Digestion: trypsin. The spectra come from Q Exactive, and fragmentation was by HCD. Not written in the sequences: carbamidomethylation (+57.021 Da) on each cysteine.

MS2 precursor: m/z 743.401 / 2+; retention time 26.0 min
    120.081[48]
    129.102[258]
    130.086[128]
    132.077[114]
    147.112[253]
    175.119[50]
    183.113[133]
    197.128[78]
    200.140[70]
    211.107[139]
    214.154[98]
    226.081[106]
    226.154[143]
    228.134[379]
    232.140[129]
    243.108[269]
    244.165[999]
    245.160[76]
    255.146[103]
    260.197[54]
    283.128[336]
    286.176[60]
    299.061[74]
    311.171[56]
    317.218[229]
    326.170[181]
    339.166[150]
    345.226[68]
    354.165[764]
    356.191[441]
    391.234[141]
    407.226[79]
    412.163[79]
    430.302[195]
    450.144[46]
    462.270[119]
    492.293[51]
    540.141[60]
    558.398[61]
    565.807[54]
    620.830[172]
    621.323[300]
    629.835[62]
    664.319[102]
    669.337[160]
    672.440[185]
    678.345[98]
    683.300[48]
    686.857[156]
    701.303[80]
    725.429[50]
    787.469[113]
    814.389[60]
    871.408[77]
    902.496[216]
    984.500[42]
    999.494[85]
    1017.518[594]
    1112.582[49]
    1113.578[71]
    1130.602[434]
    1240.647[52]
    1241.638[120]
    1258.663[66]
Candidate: INQLDDDNKLGLK
Match confidence: 99%
Lower-ranked matches: none
Calculated monoisotopic mass: 1484.7835 Da | Share of listed intensity explained: 52% | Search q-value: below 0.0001 | Residues whose order the peaks leave open: none
Assignments:
    120.081[48] ?
    129.102[258] y1-H2O
    130.086[128] y1-NH3
    132.077[114] ?
    147.112[253] y1
    175.119[50] ?
    183.113[133] ?
    197.128[78] ?
    200.140[70] a2
    211.107[139] b2-NH3
    214.154[98] ?
    226.081[106] ?
    226.154[143] ?
    228.134[379] b2
    232.140[129] ?
    243.108[269] internal-NQ
    244.165[999] ?
    245.160[76] ?
    255.146[103] ?
    260.197[54] y2
    283.128[336] ?
    286.176[60] ?
    299.061[74] ?
    311.171[56] ?
    317.218[229] y3
    326.170[181] ?
    339.166[150] b3-NH3
    345.226[68] ?
    354.165[764] ?
    356.191[441] b3
    391.234[141] ?
    407.226[79] ?
    412.163[79] ?
    430.302[195] y4
    450.144[46] ?
    462.270[119] ?
    492.293[51] ?
    540.141[60] ?
    558.398[61] y5
    565.807[54] y10++
    620.830[172] y11-H2O++
    621.323[300] y11-NH3++
    629.835[62] y11++
    664.319[102] ?
    669.337[160] ?
    672.440[185] y6
    678.345[98] y12-NH3++
    683.300[48] ?
    686.857[156] y12++
    701.303[80] ?
    725.429[50] ?
    787.469[113] y7
    814.389[60] ?
    871.408[77] ?
    902.496[216] y8
    984.500[42] ?
    999.494[85] ?
    1017.518[594] y9
    1112.582[49] y10-H2O
    1113.578[71] y10-NH3
    1130.602[434] y10
    1240.647[52] y11-H2O
    1241.638[120] y11-NH3
    1258.663[66] y11